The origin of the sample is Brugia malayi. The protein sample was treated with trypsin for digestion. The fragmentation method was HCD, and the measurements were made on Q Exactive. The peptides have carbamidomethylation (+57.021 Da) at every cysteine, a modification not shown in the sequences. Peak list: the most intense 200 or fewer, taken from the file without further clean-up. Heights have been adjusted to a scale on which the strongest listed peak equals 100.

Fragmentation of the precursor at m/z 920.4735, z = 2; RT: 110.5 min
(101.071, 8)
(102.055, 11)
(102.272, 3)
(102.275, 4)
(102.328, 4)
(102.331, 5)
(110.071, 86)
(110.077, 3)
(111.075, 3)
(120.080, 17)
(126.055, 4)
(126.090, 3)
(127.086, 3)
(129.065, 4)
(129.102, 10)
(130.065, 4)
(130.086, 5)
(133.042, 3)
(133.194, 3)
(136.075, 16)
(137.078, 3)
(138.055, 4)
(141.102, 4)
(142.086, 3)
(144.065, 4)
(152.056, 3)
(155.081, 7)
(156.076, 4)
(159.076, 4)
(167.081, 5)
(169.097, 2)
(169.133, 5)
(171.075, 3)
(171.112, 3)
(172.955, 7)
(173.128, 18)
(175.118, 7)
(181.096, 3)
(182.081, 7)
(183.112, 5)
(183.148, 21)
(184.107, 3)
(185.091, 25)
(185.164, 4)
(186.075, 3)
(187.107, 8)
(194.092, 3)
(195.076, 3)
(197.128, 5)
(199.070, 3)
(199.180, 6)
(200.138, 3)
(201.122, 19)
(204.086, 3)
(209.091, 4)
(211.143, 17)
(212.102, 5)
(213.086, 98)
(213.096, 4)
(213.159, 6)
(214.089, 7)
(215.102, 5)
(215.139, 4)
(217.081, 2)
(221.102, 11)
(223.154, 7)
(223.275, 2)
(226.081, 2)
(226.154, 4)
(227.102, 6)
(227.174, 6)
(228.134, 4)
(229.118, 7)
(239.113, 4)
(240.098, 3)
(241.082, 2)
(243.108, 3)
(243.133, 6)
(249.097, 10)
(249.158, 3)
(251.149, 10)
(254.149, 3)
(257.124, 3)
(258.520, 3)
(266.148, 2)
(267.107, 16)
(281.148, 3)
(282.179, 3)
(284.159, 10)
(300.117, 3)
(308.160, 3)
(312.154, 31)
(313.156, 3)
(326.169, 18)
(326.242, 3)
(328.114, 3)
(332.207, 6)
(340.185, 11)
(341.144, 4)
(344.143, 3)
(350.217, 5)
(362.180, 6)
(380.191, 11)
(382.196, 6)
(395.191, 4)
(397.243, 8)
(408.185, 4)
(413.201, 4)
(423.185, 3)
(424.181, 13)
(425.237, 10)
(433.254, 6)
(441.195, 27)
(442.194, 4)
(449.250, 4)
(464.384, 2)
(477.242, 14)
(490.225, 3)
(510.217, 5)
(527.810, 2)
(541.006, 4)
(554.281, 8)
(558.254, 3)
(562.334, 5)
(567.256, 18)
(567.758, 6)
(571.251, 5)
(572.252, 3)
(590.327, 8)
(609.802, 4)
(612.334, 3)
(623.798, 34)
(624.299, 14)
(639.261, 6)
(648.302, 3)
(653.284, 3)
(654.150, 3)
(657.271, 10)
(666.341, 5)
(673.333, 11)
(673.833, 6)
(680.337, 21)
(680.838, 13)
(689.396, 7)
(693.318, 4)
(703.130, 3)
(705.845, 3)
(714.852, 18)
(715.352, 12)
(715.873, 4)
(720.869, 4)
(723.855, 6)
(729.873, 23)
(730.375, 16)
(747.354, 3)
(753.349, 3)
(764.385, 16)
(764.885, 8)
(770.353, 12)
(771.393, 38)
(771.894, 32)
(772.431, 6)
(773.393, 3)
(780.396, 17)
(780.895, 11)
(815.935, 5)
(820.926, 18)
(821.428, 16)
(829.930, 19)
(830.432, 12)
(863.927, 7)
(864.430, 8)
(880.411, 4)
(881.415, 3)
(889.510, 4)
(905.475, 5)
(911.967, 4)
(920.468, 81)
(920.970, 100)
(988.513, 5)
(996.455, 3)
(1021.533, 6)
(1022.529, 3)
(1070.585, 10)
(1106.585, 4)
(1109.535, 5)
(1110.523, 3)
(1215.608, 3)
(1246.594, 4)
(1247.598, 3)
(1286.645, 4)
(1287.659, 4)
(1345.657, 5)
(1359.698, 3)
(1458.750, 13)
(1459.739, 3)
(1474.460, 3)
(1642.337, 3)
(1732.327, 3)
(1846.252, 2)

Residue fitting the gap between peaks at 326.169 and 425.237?
A residue mass of 99.068, that of valine (V), matches the observed gap of 99.068.

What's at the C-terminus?
Tyrosine (Y)

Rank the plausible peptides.
1. IPDVESEPIEHLVTVY - 99%

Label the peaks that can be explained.
102.055 → imm. E
110.071 → imm. H
111.075 → imm. H M+1
136.075 → imm. Y
137.078 → imm. Y M+1
182.081 → y1+
183.148 → a2+
211.143 → b2+
281.148 → y2+
308.160 → b3-H2O+
312.154 → internal PDV
313.156 → internal PDV M+1
326.169 → b3+
340.185 → internal EPI
344.143 → internal DVE
350.217 → internal HLV
362.180 → internal IEH-H2O
380.191 → internal IEH
382.196 → y3+
397.243 → a4+
425.237 → b4+
441.195 → internal PDVE
477.242 → internal PIEH
554.281 → b5+
590.327 → internal PIEHL
623.798 → b11++
624.299 → b11++ M+1
657.271 → internal PDVESE
680.337 → b12++
680.838 → b12++ M+1
689.396 → internal PIEHLV
720.869 → b13-H2O++
729.873 → b13++
730.375 → b13++ M+1
770.353 → b7+
771.393 → b14-H2O++
771.894 → b14-H2O++ M+1
780.396 → b14++
780.895 → b14++ M+1
820.926 → b15-H2O++
821.428 → b15-H2O++ M+1
829.930 → b15++
830.432 → b15++ M+1
863.927 → y15++
864.430 → y15++ M+1
920.468 → p++
920.970 → p++ M+1
1070.585 → y9+
1109.535 → b10+
1246.594 → b11+
1247.598 → b11+ M+1
1286.645 → y11+
1287.659 → y11+ M+1
1458.750 → b13+

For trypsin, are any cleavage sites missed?
No.

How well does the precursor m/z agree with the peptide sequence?
Expected m/z 920.4724; deviation +1.2 ppm.

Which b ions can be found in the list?
b2, b3, b4, b5, b7, b10, b11, b12, b13, b14 and b15.